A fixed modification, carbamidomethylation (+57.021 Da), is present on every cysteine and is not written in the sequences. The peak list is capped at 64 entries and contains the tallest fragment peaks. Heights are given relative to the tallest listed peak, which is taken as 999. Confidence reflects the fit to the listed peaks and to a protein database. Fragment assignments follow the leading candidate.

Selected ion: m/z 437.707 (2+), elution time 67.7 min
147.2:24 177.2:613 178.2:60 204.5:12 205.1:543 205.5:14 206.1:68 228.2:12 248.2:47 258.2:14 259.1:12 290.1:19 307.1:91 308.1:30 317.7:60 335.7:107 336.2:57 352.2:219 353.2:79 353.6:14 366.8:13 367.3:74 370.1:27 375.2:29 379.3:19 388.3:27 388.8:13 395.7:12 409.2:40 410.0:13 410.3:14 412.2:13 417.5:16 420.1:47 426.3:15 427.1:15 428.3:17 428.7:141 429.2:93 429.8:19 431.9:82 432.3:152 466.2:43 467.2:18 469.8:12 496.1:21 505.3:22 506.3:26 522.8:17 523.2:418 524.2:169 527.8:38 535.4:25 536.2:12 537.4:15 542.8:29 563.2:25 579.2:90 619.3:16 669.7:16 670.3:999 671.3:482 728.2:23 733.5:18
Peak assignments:
y1 147.2
a2 177.2
b2 205.1
y2 248.2
y6++ 335.7
b3 352.2
b4 409.2
prec-H2O++ 428.7
y4 466.2
y4 isotope 467.2
b5 496.1
y5-H2O 505.3
y5 523.2
y5 isotope 524.2
y6 670.3
y6 isotope 671.3
b7 728.2
Proposed peptide: GFFGSMTK
Conf.: 99%
Could also be: none
Formula: C40H59N9O11S; Share of listed intensity explained: 71%; Protein match: Peptidase C14 caspase domain-containing protein (AB1Y20_017127, A0AB34IBU0); Protein positions: 2-9; Species: Prymnesium parvum

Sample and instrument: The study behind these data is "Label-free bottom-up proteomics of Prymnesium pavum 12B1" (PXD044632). Species of origin: Prymnesium parvum. Experimental condition: strain: 12B1; material: lyophilized cell pellet; extract: tryptic peptides (urea/SDS lysate). The proteins were cleaved with trypsin. Which instrument and fragmentation? Orbitrap Fusion and CID. Fragments were measured at unit resolution, so match them within 0.5 m/z.